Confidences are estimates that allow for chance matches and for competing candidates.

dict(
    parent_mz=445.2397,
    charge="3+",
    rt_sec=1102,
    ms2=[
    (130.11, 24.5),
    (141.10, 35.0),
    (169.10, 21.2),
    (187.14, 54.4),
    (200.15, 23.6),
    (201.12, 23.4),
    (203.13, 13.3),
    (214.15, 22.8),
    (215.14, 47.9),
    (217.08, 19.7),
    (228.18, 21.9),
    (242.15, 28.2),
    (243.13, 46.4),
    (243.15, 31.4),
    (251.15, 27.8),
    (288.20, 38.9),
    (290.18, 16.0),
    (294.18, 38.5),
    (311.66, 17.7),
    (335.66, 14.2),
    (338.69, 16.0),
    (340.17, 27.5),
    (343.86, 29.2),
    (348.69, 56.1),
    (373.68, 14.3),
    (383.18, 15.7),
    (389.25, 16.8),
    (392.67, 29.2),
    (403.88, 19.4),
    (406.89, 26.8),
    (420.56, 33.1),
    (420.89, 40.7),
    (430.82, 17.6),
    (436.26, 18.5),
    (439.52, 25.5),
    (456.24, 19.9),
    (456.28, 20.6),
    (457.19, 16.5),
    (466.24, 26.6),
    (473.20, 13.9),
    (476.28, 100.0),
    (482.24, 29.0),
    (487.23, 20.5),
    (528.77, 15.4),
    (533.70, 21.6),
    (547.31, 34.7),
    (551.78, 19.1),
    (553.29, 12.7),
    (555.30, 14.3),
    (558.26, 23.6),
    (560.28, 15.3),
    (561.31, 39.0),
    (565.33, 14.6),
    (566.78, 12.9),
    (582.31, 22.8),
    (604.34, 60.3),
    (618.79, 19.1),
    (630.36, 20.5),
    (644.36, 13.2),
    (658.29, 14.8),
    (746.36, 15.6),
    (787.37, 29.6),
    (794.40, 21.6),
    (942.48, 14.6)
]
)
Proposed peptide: TLIQNC[Carbamidomethyl]GASTIR
Conf.: 0.90
PTMs: carbamidomethylation on C6; Elemental formula: C54H96N18O19S; Theoretical neutral mass: 1332.6820 Da; Backbone bonds with an ion: 7 of 11; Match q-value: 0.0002; Source protein: T-complex protein 1 subunit gamma (CCT3, P49368); Location: 450-461; Taxon: Homo sapiens; Order taken from the database: T1-L2, I3-Q4, N5-C6, I11-R12
Assignments:
| m/z | ion |
|---|---|
| 476.28 | y4 |
| 604.34 | y6 |
| 187.14 | a2 |
| 215.14 | b2 |
| 288.20 | y2 |
| 547.31 | y5 |
| 787.37 | b7 |
| 456.28 | b4 |
| 551.78 | y10-17^2 |
| 389.25 | y3 |
| 746.36 | y7-18 |
| 560.28 | y10^2 |
| 373.68 | y7-18^2 |
| 553.29 | b5-17 |

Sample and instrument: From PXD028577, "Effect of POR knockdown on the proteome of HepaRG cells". The specimen is from Homo sapiens. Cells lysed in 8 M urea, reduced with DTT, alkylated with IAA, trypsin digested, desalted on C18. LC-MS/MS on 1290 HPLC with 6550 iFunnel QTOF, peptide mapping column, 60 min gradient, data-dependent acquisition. The sample was digested using trypsin. Mass spectrometer: 6550 iFunnel Q-TOF LC/MS.